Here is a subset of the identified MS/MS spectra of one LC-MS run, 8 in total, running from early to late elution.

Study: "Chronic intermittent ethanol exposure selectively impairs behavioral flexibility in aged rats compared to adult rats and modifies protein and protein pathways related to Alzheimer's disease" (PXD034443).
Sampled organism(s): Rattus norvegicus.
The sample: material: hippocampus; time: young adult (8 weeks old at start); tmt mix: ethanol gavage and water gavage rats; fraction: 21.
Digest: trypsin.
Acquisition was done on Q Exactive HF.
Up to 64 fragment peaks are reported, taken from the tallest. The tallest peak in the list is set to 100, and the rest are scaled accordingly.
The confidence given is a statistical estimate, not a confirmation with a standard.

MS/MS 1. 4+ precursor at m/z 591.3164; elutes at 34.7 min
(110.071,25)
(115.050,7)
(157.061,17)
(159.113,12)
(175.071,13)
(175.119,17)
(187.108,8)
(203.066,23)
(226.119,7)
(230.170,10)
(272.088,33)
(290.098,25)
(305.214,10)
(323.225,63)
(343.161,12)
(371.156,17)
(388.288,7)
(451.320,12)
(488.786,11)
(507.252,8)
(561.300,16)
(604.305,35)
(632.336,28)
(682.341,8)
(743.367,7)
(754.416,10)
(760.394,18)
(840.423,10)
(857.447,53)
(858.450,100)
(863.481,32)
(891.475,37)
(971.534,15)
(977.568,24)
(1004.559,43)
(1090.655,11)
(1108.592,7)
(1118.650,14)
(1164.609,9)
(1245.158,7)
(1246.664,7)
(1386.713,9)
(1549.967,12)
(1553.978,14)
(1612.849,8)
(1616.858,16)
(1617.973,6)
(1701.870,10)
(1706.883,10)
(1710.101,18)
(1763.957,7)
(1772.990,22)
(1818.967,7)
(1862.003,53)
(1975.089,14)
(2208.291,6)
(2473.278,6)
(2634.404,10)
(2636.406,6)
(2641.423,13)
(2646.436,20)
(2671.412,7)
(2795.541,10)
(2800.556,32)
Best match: [+304.2071]-SDSVLPASHGHLPQAGSLER
Match confidence: strong
Other contenders: none
What each peak is: 175.119 -> y1+; 561.300 -> y5+; 632.336 -> y6+; 760.394 -> y7+; 857.447 -> y8+; 1164.609 -> y11+; 743.367 -> y7-NH3+; 840.423 -> y8-NH3+; 110.071 -> imm H; 305.214 -> tag ion

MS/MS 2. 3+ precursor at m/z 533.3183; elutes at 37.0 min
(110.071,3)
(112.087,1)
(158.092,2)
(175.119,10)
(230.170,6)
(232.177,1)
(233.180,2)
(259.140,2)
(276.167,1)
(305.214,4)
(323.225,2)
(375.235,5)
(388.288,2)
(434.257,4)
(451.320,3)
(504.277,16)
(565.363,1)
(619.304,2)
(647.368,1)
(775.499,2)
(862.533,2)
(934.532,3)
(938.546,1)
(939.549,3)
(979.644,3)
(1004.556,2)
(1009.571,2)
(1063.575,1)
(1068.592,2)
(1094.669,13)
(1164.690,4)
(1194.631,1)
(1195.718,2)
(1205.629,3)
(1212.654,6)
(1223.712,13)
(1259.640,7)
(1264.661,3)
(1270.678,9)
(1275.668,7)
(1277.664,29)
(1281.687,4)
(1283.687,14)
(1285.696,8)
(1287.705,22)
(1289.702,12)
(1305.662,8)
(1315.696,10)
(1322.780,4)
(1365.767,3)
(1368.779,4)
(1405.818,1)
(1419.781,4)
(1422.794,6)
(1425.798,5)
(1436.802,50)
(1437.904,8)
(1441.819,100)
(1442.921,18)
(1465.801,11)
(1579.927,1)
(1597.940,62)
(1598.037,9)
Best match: [+304.2071]-ELK[+304.2071]DEVTR
Match confidence: strong
Other contenders: none
What each peak is: 175.119 -> y1+; 276.167 -> y2+; 375.235 -> y3+; 504.277 -> y4+; 619.304 -> y5+; 1164.690 -> y7+; 434.257 -> b1+; 979.644 -> b3+; 1094.669 -> b4+; 1223.712 -> b5+; 1322.780 -> b6+; 158.092 -> y1-NH3+; 259.140 -> y2-NH3+; 1405.818 -> b7-H2O+; 1195.718 -> a5+; 1597.940 -> precursor+; 112.087 -> imm R-NH3; 305.214 -> tag ion

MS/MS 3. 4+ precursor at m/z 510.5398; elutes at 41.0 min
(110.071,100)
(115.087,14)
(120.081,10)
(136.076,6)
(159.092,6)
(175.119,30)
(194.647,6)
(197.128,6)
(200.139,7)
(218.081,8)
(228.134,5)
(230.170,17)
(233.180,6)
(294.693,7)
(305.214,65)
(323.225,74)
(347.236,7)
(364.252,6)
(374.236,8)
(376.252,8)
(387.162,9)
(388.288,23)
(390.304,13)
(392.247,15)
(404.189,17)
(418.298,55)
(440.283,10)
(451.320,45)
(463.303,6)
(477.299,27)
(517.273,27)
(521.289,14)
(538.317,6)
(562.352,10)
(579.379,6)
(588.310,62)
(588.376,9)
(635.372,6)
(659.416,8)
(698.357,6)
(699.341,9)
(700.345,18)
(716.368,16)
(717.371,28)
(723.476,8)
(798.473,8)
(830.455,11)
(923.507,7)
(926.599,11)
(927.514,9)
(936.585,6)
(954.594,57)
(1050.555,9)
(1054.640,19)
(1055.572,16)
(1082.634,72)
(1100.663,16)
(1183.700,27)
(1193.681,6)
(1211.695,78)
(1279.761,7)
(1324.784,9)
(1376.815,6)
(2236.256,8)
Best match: [+304.2071]-SEK[+304.2071]EQLQALNDR
Match confidence: very strong
Other contenders: none
What each peak is: 175.119 -> y1+; 404.189 -> y3+; 517.273 -> y4+; 588.310 -> y5+; 716.368 -> y6+; 392.247 -> b1+; 521.289 -> b2+; 477.299 -> b3++; 1082.634 -> b4+; 387.162 -> y3-NH3+; 698.357 -> y6-H2O+; 699.341 -> y6-NH3+; 364.252 -> a1+; 1054.640 -> a4+; 305.214 -> tag ion

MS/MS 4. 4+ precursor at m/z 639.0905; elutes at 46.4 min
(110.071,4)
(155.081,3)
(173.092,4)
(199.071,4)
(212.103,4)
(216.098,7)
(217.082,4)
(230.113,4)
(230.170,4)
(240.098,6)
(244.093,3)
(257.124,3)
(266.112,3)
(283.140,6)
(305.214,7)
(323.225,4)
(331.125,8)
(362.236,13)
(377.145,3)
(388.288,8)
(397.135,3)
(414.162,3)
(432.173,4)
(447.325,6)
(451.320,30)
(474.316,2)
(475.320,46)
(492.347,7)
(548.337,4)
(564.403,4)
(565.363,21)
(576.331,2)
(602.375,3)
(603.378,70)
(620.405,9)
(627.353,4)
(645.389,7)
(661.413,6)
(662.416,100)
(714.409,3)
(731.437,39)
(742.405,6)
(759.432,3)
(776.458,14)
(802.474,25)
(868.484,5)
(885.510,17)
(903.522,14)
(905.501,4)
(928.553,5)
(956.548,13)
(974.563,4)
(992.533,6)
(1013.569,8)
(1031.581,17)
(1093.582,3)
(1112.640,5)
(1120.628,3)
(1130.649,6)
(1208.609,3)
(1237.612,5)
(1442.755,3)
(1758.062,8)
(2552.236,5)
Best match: [+304.2071]-GIQQATAGVSQDTSENPNK[+304.2071]
Match confidence: very strong
Other contenders: none
What each peak is: 451.320 -> y1+; 565.363 -> y2+; 662.416 -> y3+; 776.458 -> y4+; 905.501 -> y5+; 992.533 -> y6+; 1093.582 -> y7+; 1208.609 -> y8+; 362.236 -> b1+; 475.320 -> b2+; 603.378 -> b3+; 731.437 -> b4+; 802.474 -> b5+; 903.522 -> b6+; 974.563 -> b7+; 1031.581 -> b8+; 1130.649 -> b9+; 548.337 -> y2-NH3+; 645.389 -> y3-NH3+; 759.432 -> y4-NH3+; 714.409 -> b4-NH3+; 885.510 -> b6-H2O+; 956.548 -> b7-H2O+; 1013.569 -> b8-H2O+; 1112.640 -> b9-H2O+; 1442.755 -> b12-H2O+; 447.325 -> a2+; 155.081 -> int AT-H2O; 173.092 -> int AT; 199.071 -> int DT-H2O; 212.103 -> int NP; 216.098 -> int SQ; 217.082 -> int DT; 230.113 -> int TAG; 244.093 -> int QD; 257.124 -> int QQ; 331.125 -> int SQD; 432.173 -> int SQDT; 305.214 -> tag ion

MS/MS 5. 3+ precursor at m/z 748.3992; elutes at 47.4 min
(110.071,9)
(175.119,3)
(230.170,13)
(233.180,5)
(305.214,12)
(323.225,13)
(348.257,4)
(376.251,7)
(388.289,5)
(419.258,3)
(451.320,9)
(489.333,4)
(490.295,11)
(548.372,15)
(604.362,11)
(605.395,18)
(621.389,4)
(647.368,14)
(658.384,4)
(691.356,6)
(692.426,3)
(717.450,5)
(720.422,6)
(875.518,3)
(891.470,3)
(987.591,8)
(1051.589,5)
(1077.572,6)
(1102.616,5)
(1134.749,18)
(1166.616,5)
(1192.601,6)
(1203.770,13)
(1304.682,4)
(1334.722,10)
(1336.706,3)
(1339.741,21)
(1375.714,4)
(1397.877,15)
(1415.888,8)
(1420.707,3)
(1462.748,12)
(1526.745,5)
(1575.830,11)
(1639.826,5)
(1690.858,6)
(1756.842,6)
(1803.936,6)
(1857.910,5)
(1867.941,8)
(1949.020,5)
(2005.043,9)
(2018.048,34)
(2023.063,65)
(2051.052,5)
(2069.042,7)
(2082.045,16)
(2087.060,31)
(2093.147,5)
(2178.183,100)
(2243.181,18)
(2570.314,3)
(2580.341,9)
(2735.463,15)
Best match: [+304.2071]-ALDISASDDEM[+15.9949]ARPK[+304.2071]
Match confidence: strong
Other contenders: none
What each peak is: 451.320 -> y1+; 548.372 -> y2+; 1051.589 -> y6+; 1166.616 -> y7+; 1526.745 -> y11+; 1639.826 -> y12+; 1867.941 -> y14+; 376.251 -> b1+; 489.333 -> b2+; 604.362 -> b3+; 717.450 -> b4+; 875.518 -> b6+; 1077.572 -> b8+; 1192.601 -> b9+; 987.591 -> y6-CH4SO+; 1102.616 -> y7-CH4SO+; 1304.682 -> y9-CH4SO+; 1375.714 -> y10-CH4SO+; 1462.748 -> y11-CH4SO+; 1575.830 -> y12-CH4SO+; 1690.858 -> y13-CH4SO+; 1803.936 -> y14-CH4SO+; 348.257 -> a1+; 2243.181 -> precursor+; 305.214 -> tag ion

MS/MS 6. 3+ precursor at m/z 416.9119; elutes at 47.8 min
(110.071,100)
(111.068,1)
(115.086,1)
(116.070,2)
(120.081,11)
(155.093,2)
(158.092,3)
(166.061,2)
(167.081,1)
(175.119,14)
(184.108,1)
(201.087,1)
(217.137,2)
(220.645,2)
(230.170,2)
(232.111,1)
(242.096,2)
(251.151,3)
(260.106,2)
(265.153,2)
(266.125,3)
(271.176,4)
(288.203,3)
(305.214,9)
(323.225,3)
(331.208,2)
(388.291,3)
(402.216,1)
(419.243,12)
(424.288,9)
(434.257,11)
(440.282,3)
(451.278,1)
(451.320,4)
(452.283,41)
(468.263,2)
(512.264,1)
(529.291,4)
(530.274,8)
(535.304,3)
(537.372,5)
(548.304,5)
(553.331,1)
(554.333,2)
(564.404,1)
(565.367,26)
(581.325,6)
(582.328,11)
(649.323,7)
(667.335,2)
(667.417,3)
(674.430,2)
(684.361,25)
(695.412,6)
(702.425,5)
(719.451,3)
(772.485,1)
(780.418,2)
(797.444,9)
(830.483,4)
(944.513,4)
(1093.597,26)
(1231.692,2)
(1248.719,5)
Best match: [+304.2071]-FLHQMIR
Match confidence: very strong
Other contenders: none
What each peak is: 175.119 -> y1+; 288.203 -> y2+; 419.243 -> y3+; 684.361 -> y5+; 797.444 -> y6+; 452.283 -> b1+; 565.367 -> b2+; 702.425 -> b3+; 830.483 -> b4+; 158.092 -> y1-NH3+; 271.176 -> y2-NH3+; 402.216 -> y3-NH3+; 530.274 -> y4-NH3+; 667.335 -> y5-NH3+; 780.418 -> y6-NH3+; 529.291 -> b6-NH3++; 424.288 -> a1+; 537.372 -> a2+; 674.430 -> a3+; 1248.719 -> precursor+; 232.111 -> int QM-CO; 251.151 -> int LH; 260.106 -> int QM; 266.125 -> int HQ; 110.071 -> imm H; 120.081 -> imm F; 305.214 -> tag ion

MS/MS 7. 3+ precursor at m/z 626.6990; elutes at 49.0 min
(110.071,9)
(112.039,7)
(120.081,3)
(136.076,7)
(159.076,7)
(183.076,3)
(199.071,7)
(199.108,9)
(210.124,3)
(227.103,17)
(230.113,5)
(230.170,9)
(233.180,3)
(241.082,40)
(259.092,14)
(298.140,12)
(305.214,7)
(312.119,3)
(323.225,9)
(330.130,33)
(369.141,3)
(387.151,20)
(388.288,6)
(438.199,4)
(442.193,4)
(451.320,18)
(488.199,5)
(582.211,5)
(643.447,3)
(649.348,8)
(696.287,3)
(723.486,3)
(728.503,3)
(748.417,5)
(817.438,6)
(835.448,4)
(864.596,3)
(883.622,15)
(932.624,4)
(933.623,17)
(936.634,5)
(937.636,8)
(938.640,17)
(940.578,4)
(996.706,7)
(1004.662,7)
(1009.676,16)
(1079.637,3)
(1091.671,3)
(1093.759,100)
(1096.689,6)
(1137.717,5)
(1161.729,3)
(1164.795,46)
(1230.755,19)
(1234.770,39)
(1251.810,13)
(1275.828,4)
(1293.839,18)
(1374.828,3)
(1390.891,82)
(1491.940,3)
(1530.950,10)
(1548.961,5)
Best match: [+42.0106]-SEAGTPEAPIK[+304.2071]K[+304.2071]
Match confidence: very strong
Other contenders: none
What each peak is: 451.320 -> y1+; 883.622 -> y2+; 996.706 -> y3+; 1093.759 -> y4+; 1164.795 -> y5+; 1293.839 -> y6+; 1390.891 -> y7+; 1491.940 -> y8+; 1548.961 -> y9+; 259.092 -> b2+; 330.130 -> b3+; 387.151 -> b4+; 488.199 -> b5+; 1275.828 -> y6-H2O+; 1530.950 -> y9-H2O+; 241.082 -> b2-H2O+; 312.119 -> b3-H2O+; 369.141 -> b4-H2O+; 696.287 -> b7-H2O+; 159.076 -> int GT; 199.108 -> int TP; 227.103 -> int PE; 230.113 -> int AGT; 298.140 -> int PEA; 643.447 -> int PIK[+304.2071]; 940.578 -> int PEAPIK[+304.2071]; 305.214 -> tag ion

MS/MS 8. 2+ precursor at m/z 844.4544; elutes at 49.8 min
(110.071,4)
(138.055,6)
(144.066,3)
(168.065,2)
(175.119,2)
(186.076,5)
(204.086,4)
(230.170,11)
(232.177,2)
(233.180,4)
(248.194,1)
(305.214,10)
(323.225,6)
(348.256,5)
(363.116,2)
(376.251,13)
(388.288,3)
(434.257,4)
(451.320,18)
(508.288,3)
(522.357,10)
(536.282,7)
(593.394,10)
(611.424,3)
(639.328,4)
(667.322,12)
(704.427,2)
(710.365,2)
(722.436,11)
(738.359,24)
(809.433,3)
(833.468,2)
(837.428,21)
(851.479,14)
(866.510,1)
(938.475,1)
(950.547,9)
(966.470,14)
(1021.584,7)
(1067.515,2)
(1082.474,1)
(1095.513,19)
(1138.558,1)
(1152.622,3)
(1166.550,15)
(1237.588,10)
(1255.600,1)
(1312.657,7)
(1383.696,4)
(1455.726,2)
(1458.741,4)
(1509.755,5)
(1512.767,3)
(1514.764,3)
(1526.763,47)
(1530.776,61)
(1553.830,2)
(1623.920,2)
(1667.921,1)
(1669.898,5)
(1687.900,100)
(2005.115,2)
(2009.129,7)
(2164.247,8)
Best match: [+304.2071]-AC[+57.0215]MAVEEAAK[+304.2071]
Match confidence: very strong
Other contenders: none
What each peak is: 451.320 -> y1+; 522.357 -> y2+; 593.394 -> y3+; 722.436 -> y4+; 851.479 -> y5+; 950.547 -> y6+; 1021.584 -> y7+; 1152.622 -> y8+; 1312.657 -> y9+; 376.251 -> b1+; 536.282 -> b2+; 667.322 -> b3+; 738.359 -> b4+; 837.428 -> b5+; 966.470 -> b6+; 1095.513 -> b7+; 1166.550 -> b8+; 1237.588 -> b9+; 704.427 -> y4-H2O+; 833.468 -> y5-H2O+; 348.256 -> a1+; 508.288 -> a2+; 639.328 -> a3+; 710.365 -> a4+; 809.433 -> a5+; 938.475 -> a6+; 1067.515 -> a7+; 1138.558 -> a8+; 1687.900 -> precursor+; 363.116 -> int C[+57.0215]MA; 305.214 -> tag ion